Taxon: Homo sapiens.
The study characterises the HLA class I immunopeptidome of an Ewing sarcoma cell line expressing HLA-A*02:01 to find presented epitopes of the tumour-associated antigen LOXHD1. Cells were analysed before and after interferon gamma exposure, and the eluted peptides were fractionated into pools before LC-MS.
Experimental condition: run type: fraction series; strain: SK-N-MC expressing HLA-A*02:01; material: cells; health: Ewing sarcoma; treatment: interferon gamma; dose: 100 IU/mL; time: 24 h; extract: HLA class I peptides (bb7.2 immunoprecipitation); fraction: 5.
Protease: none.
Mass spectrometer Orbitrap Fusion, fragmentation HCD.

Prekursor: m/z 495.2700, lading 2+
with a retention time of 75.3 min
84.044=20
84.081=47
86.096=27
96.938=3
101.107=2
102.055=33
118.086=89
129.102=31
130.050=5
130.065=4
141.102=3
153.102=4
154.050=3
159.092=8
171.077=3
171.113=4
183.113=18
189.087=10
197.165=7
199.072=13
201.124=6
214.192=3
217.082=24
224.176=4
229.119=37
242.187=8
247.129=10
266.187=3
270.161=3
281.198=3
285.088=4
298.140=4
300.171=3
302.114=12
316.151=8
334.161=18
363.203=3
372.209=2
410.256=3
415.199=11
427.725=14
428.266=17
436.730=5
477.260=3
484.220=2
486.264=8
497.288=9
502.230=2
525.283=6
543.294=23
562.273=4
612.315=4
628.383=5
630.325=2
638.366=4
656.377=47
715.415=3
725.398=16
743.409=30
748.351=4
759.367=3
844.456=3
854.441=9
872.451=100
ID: KLWDISEV - 0.99
Elemental formula: C46H72N10O14
Theoretical neutral mass: 988.5229 Da
Bonds covered: 6 of 7
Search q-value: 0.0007
Protein's organism: Homo sapiens
Observed mass: 988.525 Da
Annotation: 872.451 [b7], 118.086 [y1], 656.377 [b5], 84.081 [Imm-K-17], 229.119 [y2-18], 102.055 [Imm-E], 743.409 [b6], 86.096 [Imm-L/I], 217.082 [int(SE)], 543.294 [b4], 84.044 [Imm-E-18], 334.161 [y3], 183.113 [int(IS-18)], 428.266 [b3], 725.398 [b6-18], 427.725 [b7-18(2+)], 199.072 [int(SE-18)], 302.114 [int(WD)], 415.199 [int(LWD)], 247.129 [y2], 189.087 [int(SE-28)], 854.441 [b7-18], 242.187 [b2], 316.151 [y3-18], 159.092 [Imm-W], 486.264 [p-18(2+)], 201.124 [int(IS)], 525.283 [b4-18], 628.383 [a5], 436.730 [b7(2+)], 562.273 [y5], 748.351 [y6], 638.366 [b5-18], 224.176 [b2-18], 844.456 [a7], 300.171 [int(LW)], 363.203 [b6-18(2+)], 214.192 [a2], 410.256 [b3-18], 715.415 [a6], 372.209 [b6(2+)], 502.230 [int(WDIS)], 101.107 [a1]